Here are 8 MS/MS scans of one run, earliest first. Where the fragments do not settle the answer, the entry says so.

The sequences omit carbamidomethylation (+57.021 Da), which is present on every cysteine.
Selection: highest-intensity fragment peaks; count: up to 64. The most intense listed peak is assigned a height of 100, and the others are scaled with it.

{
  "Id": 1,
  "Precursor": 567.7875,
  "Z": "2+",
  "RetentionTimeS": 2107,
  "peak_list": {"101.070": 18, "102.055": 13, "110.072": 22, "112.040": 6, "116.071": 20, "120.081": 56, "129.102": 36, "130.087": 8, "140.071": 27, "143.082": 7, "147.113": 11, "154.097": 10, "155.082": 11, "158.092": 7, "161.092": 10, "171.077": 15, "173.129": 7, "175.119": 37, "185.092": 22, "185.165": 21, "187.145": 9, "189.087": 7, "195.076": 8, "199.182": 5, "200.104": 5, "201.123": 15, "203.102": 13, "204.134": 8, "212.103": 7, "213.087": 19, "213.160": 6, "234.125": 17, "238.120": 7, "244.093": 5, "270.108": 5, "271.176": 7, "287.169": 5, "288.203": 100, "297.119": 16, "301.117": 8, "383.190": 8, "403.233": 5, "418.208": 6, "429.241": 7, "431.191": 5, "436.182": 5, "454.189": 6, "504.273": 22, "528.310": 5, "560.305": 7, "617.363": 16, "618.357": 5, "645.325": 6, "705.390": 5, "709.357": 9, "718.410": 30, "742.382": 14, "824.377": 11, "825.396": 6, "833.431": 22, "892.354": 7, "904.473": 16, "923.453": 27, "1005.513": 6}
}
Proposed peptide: ETADTLTDLR (prob. 0.99)
Molecular formula: C46H79N13O20
Precursor mass error: +3.5 ppm
Matched intensity: 35%
Protein: HEAT repeat domain-containing protein (TPE_2241, S5ZWF3)
Location: 31-40
Cleavage: one end was not made by the enzyme
Ions assigned:
175.119 y1
288.203 y2
403.233 y3
504.273 y4
617.363 y5
718.410 y6
833.431 y7
904.473 y8
1005.513 y9
158.092 y1-NH3
271.176 y2-NH3
213.087 b2-H2O
102.055 a1
203.102 a2

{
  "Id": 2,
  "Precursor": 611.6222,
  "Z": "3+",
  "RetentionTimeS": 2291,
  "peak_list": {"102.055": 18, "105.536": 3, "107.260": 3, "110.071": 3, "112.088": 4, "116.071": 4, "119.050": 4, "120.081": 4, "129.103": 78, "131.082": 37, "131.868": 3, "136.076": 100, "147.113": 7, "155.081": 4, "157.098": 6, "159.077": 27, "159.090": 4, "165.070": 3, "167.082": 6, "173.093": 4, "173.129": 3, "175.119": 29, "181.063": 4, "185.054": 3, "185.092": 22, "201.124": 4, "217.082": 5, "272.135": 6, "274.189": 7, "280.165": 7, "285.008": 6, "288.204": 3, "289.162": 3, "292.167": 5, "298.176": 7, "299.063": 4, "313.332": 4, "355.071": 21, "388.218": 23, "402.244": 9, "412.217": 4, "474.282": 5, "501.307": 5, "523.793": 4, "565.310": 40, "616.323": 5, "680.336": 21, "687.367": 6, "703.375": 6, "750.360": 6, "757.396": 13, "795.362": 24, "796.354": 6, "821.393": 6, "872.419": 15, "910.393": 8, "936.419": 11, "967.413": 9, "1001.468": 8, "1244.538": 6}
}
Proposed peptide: YKPSINYGDN[+0.9840]DYLNR (prob. 0.99)
Molecular formula: C81H117N21O28
Precursor mass error: +3.9 ppm
Matched intensity: 41%
Protein: Oligoendopeptidase F (TPE_0617, S5ZYI4)
Location: 468-482
Ions assigned:
175.119 y1
289.162 y2
402.244 y3
565.310 y4
680.336 y5
795.362 y6
910.393 y7
967.413 y8
1244.538 y10
292.167 b2
703.375 b6
272.135 y2-NH3
280.165 internal-PSI-H2O
298.176 internal-PSI
412.217 internal-PSIN
112.088 immonium R-NH3
136.076 immonium Y

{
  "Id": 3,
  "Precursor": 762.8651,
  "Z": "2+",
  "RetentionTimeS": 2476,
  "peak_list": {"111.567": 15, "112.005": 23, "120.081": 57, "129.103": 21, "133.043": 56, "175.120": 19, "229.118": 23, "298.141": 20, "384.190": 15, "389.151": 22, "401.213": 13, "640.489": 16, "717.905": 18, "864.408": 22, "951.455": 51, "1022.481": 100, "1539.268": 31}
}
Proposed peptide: IDCIASGFSATPER picked at isotope +1 (prob. 0.99)
Molecular formula: C64H102N18O23S
Matched intensity: 72%
Protein: Amino acid ABC transporter amino acid-binding protein (TPE_0548, S6A815)
Location: 102-115
Ions assigned:
175.120 y1
401.213 y3
951.455 y9
229.118 b2
389.151 b3
864.408 b8
1022.481 b10
384.190 y3-NH3
120.081 immonium F
133.043 immonium C(cam)

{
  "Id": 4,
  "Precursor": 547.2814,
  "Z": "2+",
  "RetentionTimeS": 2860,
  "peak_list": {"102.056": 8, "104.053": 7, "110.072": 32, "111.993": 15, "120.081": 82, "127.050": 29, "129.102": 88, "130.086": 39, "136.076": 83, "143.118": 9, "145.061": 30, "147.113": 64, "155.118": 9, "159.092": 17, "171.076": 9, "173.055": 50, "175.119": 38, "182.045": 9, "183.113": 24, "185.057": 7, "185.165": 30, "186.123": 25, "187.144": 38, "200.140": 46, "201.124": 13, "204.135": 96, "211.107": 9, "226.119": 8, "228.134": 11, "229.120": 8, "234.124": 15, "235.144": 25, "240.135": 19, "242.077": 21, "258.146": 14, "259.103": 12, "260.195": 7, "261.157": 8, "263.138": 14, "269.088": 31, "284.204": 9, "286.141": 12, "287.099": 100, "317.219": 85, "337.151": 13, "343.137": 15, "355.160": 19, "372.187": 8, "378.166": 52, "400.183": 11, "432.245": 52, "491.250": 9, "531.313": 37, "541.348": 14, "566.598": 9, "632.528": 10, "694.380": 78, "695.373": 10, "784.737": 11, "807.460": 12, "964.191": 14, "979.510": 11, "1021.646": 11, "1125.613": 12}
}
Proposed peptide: N[+0.9840]GNIYVDLGK (prob. 0.95)
Molecular formula: C48H76N12O17
Precursor mass error: +2.8 ppm
Matched intensity: 64%
Ions assigned:
147.113 y1
204.135 y2
317.219 y3
432.245 y4
531.313 y5
694.380 y6
807.460 y7
173.055 b2
287.099 b3
400.183 b4
129.102 y1-H2O
130.086 y1-NH3
186.123 y2-H2O
269.088 b3-H2O
145.061 a2
259.103 a3
372.187 a4
200.140 internal-NI-CO
201.124 internal-DL-CO
228.134 internal-NI
229.120 internal-DL
235.144 internal-YV-CO
263.138 internal-YV
286.141 internal-DLG
378.166 internal-YVD
491.250 internal-IYVD
136.076 immonium Y

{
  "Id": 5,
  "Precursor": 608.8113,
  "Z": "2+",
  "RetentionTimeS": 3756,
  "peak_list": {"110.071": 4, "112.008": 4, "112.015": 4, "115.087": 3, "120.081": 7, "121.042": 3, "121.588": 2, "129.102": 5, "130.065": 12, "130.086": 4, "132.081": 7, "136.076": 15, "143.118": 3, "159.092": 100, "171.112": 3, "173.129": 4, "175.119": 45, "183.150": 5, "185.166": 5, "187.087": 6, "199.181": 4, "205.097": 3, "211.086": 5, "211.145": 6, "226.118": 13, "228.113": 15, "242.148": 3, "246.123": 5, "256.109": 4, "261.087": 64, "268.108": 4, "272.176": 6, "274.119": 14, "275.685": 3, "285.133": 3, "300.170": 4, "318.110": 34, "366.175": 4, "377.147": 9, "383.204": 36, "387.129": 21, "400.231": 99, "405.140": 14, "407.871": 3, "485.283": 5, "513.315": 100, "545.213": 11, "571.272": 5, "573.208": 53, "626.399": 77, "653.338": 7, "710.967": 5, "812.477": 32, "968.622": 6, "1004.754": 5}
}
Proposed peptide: YN[-17.0265]GSWILPQR (prob. 0.70); alternatively something else (prob. 0.30)
Ions assigned:
175.119 y1
400.231 y3
513.315 y4
626.399 y5
812.477 y6
261.087 b2
318.110 b3
405.140 b4
383.204 y3-NH3
387.129 b4-H2O
573.208 b5-H2O
377.147 a4
183.150 internal-LP-CO
211.145 internal-LP
226.118 internal-PQ
246.123 internal-SW-CO
256.109 internal-SW-H2O
272.176 internal-WI-CO
274.119 internal-SW
300.170 internal-WI
136.076 immonium Y
159.092 immonium W

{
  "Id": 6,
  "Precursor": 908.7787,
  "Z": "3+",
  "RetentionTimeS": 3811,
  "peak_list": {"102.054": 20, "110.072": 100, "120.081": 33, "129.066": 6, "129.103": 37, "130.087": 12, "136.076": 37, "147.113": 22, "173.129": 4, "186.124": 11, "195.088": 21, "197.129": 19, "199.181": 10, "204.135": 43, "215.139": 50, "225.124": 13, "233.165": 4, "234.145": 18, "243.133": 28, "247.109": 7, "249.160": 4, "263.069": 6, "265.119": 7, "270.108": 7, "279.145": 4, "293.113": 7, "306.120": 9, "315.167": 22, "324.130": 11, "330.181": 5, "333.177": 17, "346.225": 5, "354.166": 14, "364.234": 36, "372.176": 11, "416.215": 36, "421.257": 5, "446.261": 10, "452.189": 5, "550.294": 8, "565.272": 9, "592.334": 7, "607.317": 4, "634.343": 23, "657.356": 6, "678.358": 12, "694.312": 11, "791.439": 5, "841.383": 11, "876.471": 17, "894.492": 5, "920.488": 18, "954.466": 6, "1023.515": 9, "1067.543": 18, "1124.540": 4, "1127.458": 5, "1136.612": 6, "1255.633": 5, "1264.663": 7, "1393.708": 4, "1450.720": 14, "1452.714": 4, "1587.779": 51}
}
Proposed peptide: EIEYLSAMDEDKYFIGQVSTAVSK picked at isotope +1 (prob. 0.90)
Molecular formula: C121H187N27O42S
Matched intensity: 39%
Protein: DNA-directed RNA polymerase subunit beta (rpoB, S6A7Z5)
Location: 580-603
Ions assigned:
147.113 y1
234.145 y2
592.334 y6
876.471 y9
1136.612 y11
243.133 b2
372.176 b3
129.103 y1-H2O
130.087 y1-NH3
225.124 b2-H2O
354.166 b3-H2O
102.054 a1
215.139 a2
315.167 internal-QVS
416.215 internal-QVST
120.081 immonium F
136.076 immonium Y

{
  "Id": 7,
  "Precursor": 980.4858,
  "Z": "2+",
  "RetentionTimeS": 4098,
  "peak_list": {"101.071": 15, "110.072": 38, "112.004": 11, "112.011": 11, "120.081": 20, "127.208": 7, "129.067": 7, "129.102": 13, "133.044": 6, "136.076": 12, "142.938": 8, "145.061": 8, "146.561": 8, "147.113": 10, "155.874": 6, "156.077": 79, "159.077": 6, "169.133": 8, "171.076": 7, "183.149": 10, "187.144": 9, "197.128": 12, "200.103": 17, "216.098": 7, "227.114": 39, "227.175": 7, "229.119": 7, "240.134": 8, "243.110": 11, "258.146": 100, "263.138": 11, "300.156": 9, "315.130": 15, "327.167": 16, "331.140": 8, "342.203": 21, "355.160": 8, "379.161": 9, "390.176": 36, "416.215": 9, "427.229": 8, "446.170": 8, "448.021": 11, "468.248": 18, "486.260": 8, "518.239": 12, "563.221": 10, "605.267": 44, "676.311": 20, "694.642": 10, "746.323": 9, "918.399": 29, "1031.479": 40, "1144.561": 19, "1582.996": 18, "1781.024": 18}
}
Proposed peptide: SGLLDAQMILNQASQYAH (prob. 0.99)
Molecular formula: C84H134N24O28S
Precursor mass error: +2.6 ppm
Matched intensity: 70%
Protein: Peptidyl-prolyl cis-trans isomerase (TPE_0172, S5ZXD8)
Location: 141-158
Cleavage: one end was not made by the enzyme
Ions assigned:
156.077 y1
227.114 y2
390.176 y3
518.239 y4
605.267 y5
676.311 y6
918.399 y8
1031.479 y9
1144.561 y10
145.061 b2
258.146 b3
486.260 b5
240.134 b3-H2O
468.248 b5-H2O
159.077 internal-AS
200.103 internal-AQ
216.098 internal-SQ
227.175 internal-LL
229.119 internal-LD
243.110 internal-NQ
300.156 internal-LDA
315.130 internal-DAQ
342.203 internal-LLD
379.161 internal-SQY
427.229 internal-LNQA
446.170 internal-DAQM
101.071 immonium Q
110.072 immonium H
136.076 immonium Y

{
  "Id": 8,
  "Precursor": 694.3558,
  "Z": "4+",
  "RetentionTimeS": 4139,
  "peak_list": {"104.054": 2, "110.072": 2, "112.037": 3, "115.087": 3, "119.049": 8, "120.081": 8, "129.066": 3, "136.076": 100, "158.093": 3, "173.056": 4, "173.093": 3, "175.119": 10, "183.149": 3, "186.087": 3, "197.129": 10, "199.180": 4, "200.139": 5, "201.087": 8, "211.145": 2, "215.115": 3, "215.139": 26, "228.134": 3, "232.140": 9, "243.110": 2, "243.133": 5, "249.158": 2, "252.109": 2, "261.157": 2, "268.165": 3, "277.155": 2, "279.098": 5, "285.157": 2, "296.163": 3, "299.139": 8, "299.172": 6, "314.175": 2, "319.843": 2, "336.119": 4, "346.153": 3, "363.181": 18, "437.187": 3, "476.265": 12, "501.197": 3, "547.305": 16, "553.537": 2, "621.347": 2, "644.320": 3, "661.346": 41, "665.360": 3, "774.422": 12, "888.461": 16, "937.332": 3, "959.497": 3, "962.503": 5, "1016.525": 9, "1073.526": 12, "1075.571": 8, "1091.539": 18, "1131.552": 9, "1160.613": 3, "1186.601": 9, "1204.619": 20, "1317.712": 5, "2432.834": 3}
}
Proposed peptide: unassigned

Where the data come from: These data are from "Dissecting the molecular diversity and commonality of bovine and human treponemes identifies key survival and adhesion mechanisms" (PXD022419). Conditions of this sample: organism: Treponema pedis; material: cell pellet. Proteins were cut into peptides with trypsin. Data acquired on Q Exactive.